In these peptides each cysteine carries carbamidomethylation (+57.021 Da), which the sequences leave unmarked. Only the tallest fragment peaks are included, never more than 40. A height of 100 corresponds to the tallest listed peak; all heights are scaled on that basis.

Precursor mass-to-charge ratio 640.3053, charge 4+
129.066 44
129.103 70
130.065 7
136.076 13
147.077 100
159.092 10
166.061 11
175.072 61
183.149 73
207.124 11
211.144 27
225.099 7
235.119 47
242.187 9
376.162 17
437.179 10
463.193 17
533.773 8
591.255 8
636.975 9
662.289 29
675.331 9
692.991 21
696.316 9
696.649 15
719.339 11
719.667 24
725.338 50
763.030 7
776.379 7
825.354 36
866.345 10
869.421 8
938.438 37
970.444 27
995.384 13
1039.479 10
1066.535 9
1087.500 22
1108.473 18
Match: SSPIPHSDWNEELKLYAQSHGY
Reliability: 99%
Close rivals: none found
Monoisotopic mass: 2557.1874 Da
Share of listed intensity explained: 72%
Bonds covered: 14 of 21
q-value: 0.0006
Measured neutral mass: 2557.192 Da
Peptide ends: one end was not made by the enzyme
Marked peaks:
m/z 136.08: immonium Y
m/z 147.08: a2
m/z 159.09: immonium W
m/z 175.07: b2
m/z 183.15: int PI-CO
m/z 207.12: int PH-CO
m/z 211.14: int PI
m/z 225.10: int HS
m/z 235.12: int PH
m/z 242.19: int LK
m/z 376.16: y3
m/z 437.18: int PHSD
m/z 463.19: y4
m/z 533.77: y9^2
m/z 591.26: y5
m/z 662.29: y6
m/z 692.99: y17^3
m/z 725.34: y18^3
m/z 763.03: y19^3
m/z 776.38: y13^2
m/z 825.35: y7
m/z 869.42: y14^2
m/z 938.44: y8
m/z 970.44: y16^2
m/z 1066.54: y9
m/z 1087.50: y18^2

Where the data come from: Digestion enzyme: Asp-N. Which instrument and fragmentation? Orbitrap Exploris 480 and HCD.